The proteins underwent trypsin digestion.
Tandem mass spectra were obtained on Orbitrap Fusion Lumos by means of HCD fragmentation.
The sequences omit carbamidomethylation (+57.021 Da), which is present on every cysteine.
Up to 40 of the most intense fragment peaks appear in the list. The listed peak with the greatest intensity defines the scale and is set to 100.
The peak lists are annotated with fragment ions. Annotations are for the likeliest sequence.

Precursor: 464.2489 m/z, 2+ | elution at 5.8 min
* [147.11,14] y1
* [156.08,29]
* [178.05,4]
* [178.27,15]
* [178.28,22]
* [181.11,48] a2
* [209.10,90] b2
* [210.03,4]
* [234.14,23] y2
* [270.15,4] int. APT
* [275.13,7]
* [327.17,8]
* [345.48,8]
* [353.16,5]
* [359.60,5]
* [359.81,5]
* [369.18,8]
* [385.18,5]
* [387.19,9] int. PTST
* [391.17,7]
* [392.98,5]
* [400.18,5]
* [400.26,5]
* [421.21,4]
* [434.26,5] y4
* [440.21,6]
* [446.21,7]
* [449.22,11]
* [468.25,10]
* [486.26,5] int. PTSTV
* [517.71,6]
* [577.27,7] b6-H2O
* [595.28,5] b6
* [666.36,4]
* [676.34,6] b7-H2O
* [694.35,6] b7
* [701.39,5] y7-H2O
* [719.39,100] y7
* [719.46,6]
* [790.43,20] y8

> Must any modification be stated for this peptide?
No, none to report.

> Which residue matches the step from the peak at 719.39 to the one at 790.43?
The gap is 71.04, which matches alanine (A), residue mass 71.04.

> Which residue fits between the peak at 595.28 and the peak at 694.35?
Gap 99.07: valine (V), residue mass 99.07.

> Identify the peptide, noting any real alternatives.
HAPTSTVSK
Reliability: very high, 99%

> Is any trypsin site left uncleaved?
Missed sites: 0.

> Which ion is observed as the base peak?
m/z 719.39 is y7: the last 7 residues (PTSTVSK), charge 1+.